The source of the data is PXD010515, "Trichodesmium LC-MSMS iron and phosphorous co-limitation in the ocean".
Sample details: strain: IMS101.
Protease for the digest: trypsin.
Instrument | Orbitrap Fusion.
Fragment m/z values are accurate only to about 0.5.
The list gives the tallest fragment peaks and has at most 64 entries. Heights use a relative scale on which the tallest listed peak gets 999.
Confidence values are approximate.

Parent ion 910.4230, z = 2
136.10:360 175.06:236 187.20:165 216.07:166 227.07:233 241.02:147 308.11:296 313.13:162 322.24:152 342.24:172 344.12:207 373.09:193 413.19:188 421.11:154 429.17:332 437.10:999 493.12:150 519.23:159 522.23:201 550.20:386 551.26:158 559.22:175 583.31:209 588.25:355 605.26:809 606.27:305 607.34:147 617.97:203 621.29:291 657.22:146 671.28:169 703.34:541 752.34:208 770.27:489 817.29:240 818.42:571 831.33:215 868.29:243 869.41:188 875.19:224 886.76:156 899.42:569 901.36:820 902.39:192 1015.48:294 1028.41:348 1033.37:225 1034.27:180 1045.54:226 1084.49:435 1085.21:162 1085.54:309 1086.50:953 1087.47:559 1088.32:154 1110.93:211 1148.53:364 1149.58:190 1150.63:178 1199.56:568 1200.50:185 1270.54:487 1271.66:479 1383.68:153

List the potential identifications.
C[Carbamidomethyl]M[Oxidation]EIAIANPAQPGEFR
Confidence: 99%
Lower-ranked matches: none close

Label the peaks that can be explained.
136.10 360 n/a
175.06 236 y1
187.20 165 n/a
216.07 166 n/a
227.07 233 n/a
241.02 147 n/a
308.11 296 b2
313.13 162 n/a
322.24 152 y2
342.24 172 n/a
344.12 207 n/a
373.09 193 n/a
413.19 188 n/a
421.11 154 n/a
429.17 332 n/a
437.10 999 b3
493.12 150 n/a
519.23 159 n/a
522.23 201 a4
550.20 386 b4
551.26 158 b4 13C
559.22 175 n/a
583.31 209 n/a
588.25 355 y5-NH3
605.26 809 y5
606.27 305 y5 13C
607.34 147 n/a
617.97 203 n/a
621.29 291 b5
657.22 146 n/a
671.28 169 n/a
703.34 541 n/a
752.34 208 n/a
770.27 489 n/a
817.29 240 n/a
818.42 571 n/a
831.33 215 n/a
868.29 243 n/a
869.41 188 n/a
875.19 224 n/a
886.76 156 n/a
899.42 569 n/a
901.36 820 n/a
902.39 192 n/a
1015.48 294 y9
1028.41 348 n/a
1033.37 225 n/a
1034.27 180 n/a
1045.54 226 n/a
1084.49 435 n/a
1085.21 162 n/a
1085.54 309 n/a
1086.50 953 y10
1087.47 559 n/a
1088.32 154 n/a
1110.93 211 n/a
1148.53 364 n/a
1149.58 190 n/a
1150.63 178 n/a
1199.56 568 y11
1200.50 185 y11 13C
1270.54 487 y12
1271.66 479 y12 13C
1383.68 153 y13